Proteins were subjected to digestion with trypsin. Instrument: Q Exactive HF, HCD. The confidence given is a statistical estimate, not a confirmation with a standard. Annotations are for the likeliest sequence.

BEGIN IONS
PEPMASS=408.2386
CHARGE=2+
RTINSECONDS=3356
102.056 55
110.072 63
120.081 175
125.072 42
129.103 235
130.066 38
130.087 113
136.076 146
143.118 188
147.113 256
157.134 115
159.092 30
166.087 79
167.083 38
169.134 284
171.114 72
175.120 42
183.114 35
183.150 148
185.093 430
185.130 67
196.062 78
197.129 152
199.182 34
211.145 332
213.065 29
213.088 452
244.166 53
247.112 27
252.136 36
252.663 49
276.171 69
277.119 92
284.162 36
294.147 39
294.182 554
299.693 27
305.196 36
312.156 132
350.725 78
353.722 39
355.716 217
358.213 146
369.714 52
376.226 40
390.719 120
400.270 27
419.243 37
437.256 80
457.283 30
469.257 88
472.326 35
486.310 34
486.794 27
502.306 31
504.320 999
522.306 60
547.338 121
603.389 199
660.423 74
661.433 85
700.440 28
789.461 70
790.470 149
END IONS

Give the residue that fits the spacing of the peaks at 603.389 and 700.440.
That is a gap of 97.051, so it matches proline (P) (residue mass 97.053).

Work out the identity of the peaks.
147.11 y1 +K, 294.18 y2 +F, 504.32 y4 +PL, 252.66 y4(2+), 603.39 y5 +V, 700.44 y6 +P, 350.73 y6(2+), 213.09 b2 +DP, 312.16 b3 +V, 129.10 y1-H2O, 130.09 y1-NH3, 276.17 y2-H2O, 486.31 y4-H2O, 294.15 b3-H2O, 185.09 a2, 284.16 a3, 169.13 PV-CO internal, 183.15 PL-CO internal, 197.13 PV internal, 211.15 PL internal, 358.21 PLF internal, 457.28 VPLF internal, 120.08 immonium F

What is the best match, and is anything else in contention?
* DPVPLFK: near certain, 99%
Probable second peptide in the scan: IAVM(ox)ELFRPK, 3+, precursor 407.24. Ions: 185.13 b2, 244.17 y2, 400.27 y3, 547.34 y4, 660.42 y5, 789.46 y6